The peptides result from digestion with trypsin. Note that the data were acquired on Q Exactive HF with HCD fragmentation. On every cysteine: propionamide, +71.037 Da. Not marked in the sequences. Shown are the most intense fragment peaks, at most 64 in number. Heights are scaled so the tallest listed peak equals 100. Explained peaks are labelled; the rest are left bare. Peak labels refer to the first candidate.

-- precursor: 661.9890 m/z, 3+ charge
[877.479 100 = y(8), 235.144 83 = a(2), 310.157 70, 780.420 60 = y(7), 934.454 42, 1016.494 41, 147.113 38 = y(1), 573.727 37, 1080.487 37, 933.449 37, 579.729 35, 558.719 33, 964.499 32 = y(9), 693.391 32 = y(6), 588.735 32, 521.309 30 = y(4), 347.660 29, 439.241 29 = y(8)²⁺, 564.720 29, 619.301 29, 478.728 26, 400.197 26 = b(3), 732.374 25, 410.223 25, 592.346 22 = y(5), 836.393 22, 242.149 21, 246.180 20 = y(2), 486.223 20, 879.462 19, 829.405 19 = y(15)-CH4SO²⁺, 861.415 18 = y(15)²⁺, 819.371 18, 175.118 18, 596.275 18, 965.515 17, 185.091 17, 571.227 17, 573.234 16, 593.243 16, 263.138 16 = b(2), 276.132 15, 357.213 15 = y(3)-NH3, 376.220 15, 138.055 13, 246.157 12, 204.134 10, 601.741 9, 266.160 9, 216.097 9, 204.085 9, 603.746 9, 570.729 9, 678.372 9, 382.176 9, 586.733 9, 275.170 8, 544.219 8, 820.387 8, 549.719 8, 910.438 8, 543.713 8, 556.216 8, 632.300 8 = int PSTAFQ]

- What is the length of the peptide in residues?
  Peptide length = 17 residues.

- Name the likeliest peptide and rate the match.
  * YVHKDETM[+15.9949]SPSTAFQVK (prob. 0.99)

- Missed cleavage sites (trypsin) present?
  Yes: after K4 (1 in all).

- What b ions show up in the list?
  b2 and b3.

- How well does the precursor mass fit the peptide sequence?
  The computed m/z is 661.9875; the error is therefore +2.2 ppm.